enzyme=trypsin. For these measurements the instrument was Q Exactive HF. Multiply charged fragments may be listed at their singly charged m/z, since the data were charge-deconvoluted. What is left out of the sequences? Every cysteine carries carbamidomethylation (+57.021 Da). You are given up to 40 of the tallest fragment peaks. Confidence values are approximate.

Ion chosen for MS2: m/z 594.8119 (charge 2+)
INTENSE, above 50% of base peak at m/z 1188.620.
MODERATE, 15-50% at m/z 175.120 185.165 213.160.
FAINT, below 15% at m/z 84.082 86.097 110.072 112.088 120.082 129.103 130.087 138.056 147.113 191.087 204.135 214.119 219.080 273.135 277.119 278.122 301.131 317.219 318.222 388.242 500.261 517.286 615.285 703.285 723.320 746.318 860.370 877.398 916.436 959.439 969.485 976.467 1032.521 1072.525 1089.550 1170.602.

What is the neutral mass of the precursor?
M = (m/z − 1.00728) × 2 = 1187.609 Da.

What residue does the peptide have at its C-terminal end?
The residue is arginine (R).

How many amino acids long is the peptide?
Peptide length = 10 residues.

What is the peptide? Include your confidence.
- VLVNMDEGRR - very strong

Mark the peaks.
immonium L/I = 86.097 | immonium R-NH3 = 112.088 | y1 = 175.120 | a2 = 185.165 | b2 = 213.160 | internal VN = 214.119 | y3 = 388.242 | y4-NH3 = 500.261 | y4 = 517.286 | y5-NH3 = 615.285 | y7-NH3 = 860.370 | y7 = 877.398 | y8-NH3 = 959.439 | y8 = 976.467 | y9-NH3 = 1072.525 | y9 = 1089.550 | precursor = 1188.620

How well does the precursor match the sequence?
Calc. m/z 594.8113, error +1.0 ppm.

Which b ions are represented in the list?
b2.

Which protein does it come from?
Pyridoxamine 5'-phosphate oxidase (SRIMR7_10420, A0ABY3YYX6), residues 45 to 54.

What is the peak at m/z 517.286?
mz=517.286; ion=y4; description=the last 4 residues (EGRR), charge 1+